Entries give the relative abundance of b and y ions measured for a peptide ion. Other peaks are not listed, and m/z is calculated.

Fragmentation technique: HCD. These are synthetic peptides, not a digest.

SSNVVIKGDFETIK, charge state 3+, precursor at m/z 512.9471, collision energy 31
147.11 20 y1+
175.07 31 b2+
260.20 9 y2+
319.18 1 y5++
361.24 10 y3+
469.25 11 y8++
490.29 8 y4+
525.80 6 y9++
575.33 9 y10++
624.86 10 y11++
637.36 22 y5+
681.89 9 y12++
725.40 2 y13++
752.38 12 y6+
809.40 100 y7+
937.50 4 y8+
1050.58 2 y9+

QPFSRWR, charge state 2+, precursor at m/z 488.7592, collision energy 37
175.12 100 y1+
226.12 5 b2+
302.67 4 y4++
308.66 11 b5++
361.20 55 y2+
376.20 18 y5++
401.70 23 b6++
424.73 76 y6++
604.33 16 y4+
616.32 6 b5+
751.40 27 y5+
802.40 18 b6+
848.45 12 y6+

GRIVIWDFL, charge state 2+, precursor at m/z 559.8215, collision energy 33
132.10 12 y1+
214.13 2 b2+
279.17 16 y2+
327.21 1 b3+
426.28 10 b4+
539.37 25 b5+
725.45 9 b6+
840.47 100 b7+
987.54 11 b8+

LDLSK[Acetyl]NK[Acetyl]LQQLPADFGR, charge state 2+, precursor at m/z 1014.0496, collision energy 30
175.12 3 y1+
229.12 3 b2+
232.14 11 y2+
342.20 3 b3+
379.21 28 y3+
429.23 1 b4+
494.24 7 y4+
565.27 4 y5+
599.34 3 b5+
662.33 100 y6+
713.38 4 b6+
767.44 1 b13++
775.41 21 y7+
883.49 8 b7+
903.47 14 y8+
996.57 4 b8+
1031.53 18 y9+
1124.63 2 b9+
1144.61 15 y10+
1252.69 3 b10+
1314.72 6 y11+
1365.77 2 b11+
1428.76 8 y12+
1598.86 1 y13+

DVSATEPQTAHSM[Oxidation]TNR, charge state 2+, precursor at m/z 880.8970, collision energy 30
175.12 4 y1+
215.10 16 b2+
289.16 2 y2+
302.13 15 b3+
373.17 6 b4+
390.21 5 y3+
467.21 1 y8++
474.22 10 b5+
537.24 2 y4+
579.77 82 y10++
603.26 9 b6+
624.28 15 y5+
644.29 5 y11++
694.81 9 y12++
730.33 12 y13++
761.34 21 y6+
773.85 18 y14++
823.38 8 y15++
828.37 2 b8+
832.37 13 y7+
933.42 13 y8+
1061.48 4 y9+
1137.52 4 b11+
1158.53 100 y10+
1224.55 2 b12+
1287.57 11 y11+
1388.62 8 y12+

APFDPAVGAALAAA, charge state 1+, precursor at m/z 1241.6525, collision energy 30
169.10 36 b2+
232.13 2 y3+
316.17 5 b3+
345.21 2 y4+
431.19 47 b4+
528.25 100 b5+
698.35 27 b7+
755.37 52 b8+
826.41 33 b9+
897.45 52 b10+
1010.53 36 b11+
1081.57 21 b12+
1152.60 6 b13+
1170.62 3 y13+

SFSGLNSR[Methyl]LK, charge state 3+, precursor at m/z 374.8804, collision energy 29
147.11 9 y1+
235.11 18 b2+
260.20 4 y2+
316.20 14 y5++
372.74 23 y6++
401.25 30 y7++
430.31 5 y3+
444.77 76 y8++
517.35 34 y4+
631.39 100 y5+
744.47 16 y6+
801.49 15 y7+
888.53 6 y8+

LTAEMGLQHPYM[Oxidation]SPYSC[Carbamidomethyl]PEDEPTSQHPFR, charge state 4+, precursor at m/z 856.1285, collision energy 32
175.12 15 y1+
215.14 42 b2+
278.65 4 y4++
286.18 4 b3+
322.19 4 y2+
386.20 5 y6++
415.22 11 b4+
419.24 75 y3+
436.72 3 y7++
480.56 3 y12+++
485.25 40 y8++
549.77 6 y9++
556.30 30 y4+
603.28 2 b6+
607.28 5 y10++
649.62 2 y16+++
671.80 4 y11++
684.36 10 y5+
720.33 72 y12++
738.34 5 b13++
771.39 17 y6+
786.86 2 b14++
800.35 13 y13++
843.86 9 y14++
868.39 4 b15++
872.44 14 y7+
925.39 4 y15++
969.49 100 y8+
973.92 11 y16++
981.48 3 b9+
1003.10 3 y25+++
1017.44 6 y17++
1040.45 2 b18++
1046.11 2 y26+++
1069.79 2 y27+++
1098.53 26 y9+
1103.47 2 y28+++
1172.49 3 y19++
1213.56 30 y10+
1221.01 7 y20++
1289.54 3 y21++
1342.60 9 y11+
1388.63 2 b12+
1439.66 47 y12+
1475.67 3 b13+
1599.69 4 y13+
1686.72 3 y14+

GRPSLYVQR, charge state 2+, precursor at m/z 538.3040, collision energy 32
175.12 100 y1+
214.13 6 b2+
303.18 5 y2+
337.68 6 b6++
387.22 8 b7++
398.21 5 b4+
402.25 5 y3+
431.74 9 y7++
511.30 30 b5+
565.31 11 y4+
674.36 69 b6+
678.39 8 y5+
765.43 5 y6+
773.43 59 b7+
862.48 33 y7+
901.49 77 b8+

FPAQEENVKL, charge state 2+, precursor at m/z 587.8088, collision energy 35
132.10 9 y1+
245.13 55 b2+
260.20 100 y2+
316.17 17 b3+
359.27 10 y3+
444.22 21 b4+
473.31 14 y4+
514.27 91 y9++
573.27 21 b5+
602.35 17 y5+
702.31 20 b6+
731.39 30 y6+
816.35 46 b7+
859.45 42 y7+
915.42 23 b8+
930.49 92 y8+
1027.54 25 y9+

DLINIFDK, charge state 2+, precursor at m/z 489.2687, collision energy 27
147.11 4 y1+
229.12 50 b2+
262.14 10 y2+
342.20 6 b3+
375.21 8 y6++
409.21 23 y3+
431.76 2 y7++
456.25 4 b4+
522.29 13 y4+
569.33 1 b5+
636.34 71 y5+
749.42 100 y6+